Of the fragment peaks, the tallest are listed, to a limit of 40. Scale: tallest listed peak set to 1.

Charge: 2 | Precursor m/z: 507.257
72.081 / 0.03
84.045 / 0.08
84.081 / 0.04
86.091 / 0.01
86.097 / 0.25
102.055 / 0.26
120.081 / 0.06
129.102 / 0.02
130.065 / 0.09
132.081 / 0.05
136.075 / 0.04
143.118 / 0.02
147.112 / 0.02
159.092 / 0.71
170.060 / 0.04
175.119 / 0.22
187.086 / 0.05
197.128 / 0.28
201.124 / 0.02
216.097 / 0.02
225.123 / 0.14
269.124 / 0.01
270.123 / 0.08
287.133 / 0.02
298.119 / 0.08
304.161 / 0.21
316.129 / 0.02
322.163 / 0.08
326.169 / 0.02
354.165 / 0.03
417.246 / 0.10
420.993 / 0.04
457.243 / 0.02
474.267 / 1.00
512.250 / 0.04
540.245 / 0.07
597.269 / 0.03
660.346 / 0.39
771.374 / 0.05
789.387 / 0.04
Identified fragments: 175.119 is y(1) +R; 304.161 is y(2) +E; 417.246 is y(3) +L; 474.267 is y(4) +G; 660.346 is y(5) +W; 789.387 is y(6) +E; 225.123 is b(2) +[Gln->pyro-Glu]-QL; 354.165 is b(3) +E; 540.245 is b(4) +W; 597.269 is b(5) +G; 287.133 is y(2)-NH3; 457.243 is y(4)-NH3; 322.163 is y(5)-NH3++; 771.374 is y(6)-H2O; 84.045 is a(1); 197.128 is a(2); 326.169 is a(3); 512.250 is a(4); 298.119 is int EW-H2O; 316.129 is int EW; 86.097 is immonium L/I; 102.055 is immonium E; 159.092 is immonium W
Best match: [Gln->pyro-Glu]-QLEWGLER
Probability: 99%
Mods: cyclisation to pyroglutamate on the N-terminus
Calculated monoisotopic mass: 1012.4978 Da
Explained intensity: 87%
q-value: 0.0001
Organism: Homo sapiens
Precursor neutral mass: 1012.499 Da

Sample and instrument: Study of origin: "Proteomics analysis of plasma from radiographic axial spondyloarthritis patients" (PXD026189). This one is from Homo sapiens. Conditions of this sample: material: depleted plasma; time: baseline; treatment: none (pre-treatment); clinical group: axial spondyloarthritis, responder. Proteins were subjected to digestion with trypsin. The data come from Q Exactive HF.